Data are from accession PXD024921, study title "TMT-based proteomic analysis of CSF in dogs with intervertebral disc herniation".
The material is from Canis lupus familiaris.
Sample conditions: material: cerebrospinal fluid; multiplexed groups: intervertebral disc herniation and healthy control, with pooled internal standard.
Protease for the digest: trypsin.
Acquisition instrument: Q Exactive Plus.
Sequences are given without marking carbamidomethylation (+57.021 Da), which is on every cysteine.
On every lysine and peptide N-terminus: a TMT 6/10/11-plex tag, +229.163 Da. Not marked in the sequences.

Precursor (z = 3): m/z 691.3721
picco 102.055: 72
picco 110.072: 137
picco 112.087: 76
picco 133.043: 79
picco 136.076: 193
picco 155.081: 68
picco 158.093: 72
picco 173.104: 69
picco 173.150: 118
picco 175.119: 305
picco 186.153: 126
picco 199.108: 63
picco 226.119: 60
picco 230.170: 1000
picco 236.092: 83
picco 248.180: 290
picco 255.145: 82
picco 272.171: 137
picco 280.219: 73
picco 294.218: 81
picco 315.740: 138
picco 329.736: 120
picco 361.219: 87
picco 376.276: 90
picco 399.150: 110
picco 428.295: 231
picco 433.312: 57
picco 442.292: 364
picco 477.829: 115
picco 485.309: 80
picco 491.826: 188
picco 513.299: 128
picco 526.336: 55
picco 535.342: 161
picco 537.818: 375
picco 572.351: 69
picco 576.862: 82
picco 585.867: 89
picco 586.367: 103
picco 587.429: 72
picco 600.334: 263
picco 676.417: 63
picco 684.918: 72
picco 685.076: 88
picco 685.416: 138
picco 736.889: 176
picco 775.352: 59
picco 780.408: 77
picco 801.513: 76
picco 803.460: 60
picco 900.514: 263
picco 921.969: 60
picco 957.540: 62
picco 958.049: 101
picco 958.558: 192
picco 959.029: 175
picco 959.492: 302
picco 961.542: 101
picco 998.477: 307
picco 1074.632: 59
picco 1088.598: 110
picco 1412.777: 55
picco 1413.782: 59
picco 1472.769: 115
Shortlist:
#1 PWSPGEDICTAKPR: 99%
Mods: only the fixed ones; Formula: C86[13C]8H148N22[15N]2O26S; Calculated mass: 2071.0926 Da; Error: +0.9 ppm; Share of listed intensity explained: 41%; Bond coverage: 7 of 13; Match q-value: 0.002; Cleavage: one end was not made by the enzyme; Order taken from the database: P1-W2, P4-D7, T10-K12
Fragment ions: 175.119 -> y1, 272.171 -> y2, 801.513 -> y5, 961.542 -> y6, 1074.632 -> y7, 537.818 -> y7(2+), 1472.769 -> y11, 736.889 -> y11(2+), 780.408 -> y12(2+), 513.299 -> b2, 600.334 -> b3, 998.477 -> b7, 158.093 -> y1-NH3, 255.145 -> y2-NH3, 485.309 -> a2, 399.150 -> internal PGED, 102.055 -> E immonium, 112.087 -> R-NH3 immonium, 133.043 -> C(cam) immonium, 230.170 -> intact tag